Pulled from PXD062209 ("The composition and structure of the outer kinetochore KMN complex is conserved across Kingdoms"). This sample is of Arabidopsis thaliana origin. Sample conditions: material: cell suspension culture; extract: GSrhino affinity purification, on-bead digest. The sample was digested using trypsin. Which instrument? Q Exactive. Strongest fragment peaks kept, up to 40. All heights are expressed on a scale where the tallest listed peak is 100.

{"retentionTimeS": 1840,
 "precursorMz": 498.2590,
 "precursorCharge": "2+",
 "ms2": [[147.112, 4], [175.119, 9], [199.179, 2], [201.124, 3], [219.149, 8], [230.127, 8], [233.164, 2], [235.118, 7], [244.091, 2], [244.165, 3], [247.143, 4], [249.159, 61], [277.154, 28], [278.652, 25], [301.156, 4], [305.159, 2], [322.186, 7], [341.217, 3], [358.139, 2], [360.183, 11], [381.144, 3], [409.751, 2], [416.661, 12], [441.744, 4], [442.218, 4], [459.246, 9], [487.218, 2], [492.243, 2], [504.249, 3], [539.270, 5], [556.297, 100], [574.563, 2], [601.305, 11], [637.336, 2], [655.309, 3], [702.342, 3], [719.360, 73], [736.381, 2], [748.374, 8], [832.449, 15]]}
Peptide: YLYPHFR
Posterior probability: 99%
Theoretical neutral mass: 994.5025 Da
Matched intensity: 77%
Neutral mass: 994.503 Da
Stretches of unproven order: none
Peak assignments: 175.12: y1; 235.12: internal PH; 249.16: a2; 277.15: b2; 278.65: y4²⁺; 305.16: y2-NH3; 322.19: y2; 360.18: y5²⁺; 442.22: y3-NH3; 459.25: y3; 539.27: y4-NH3; 556.30: y4; 719.36: y5; 832.45: y6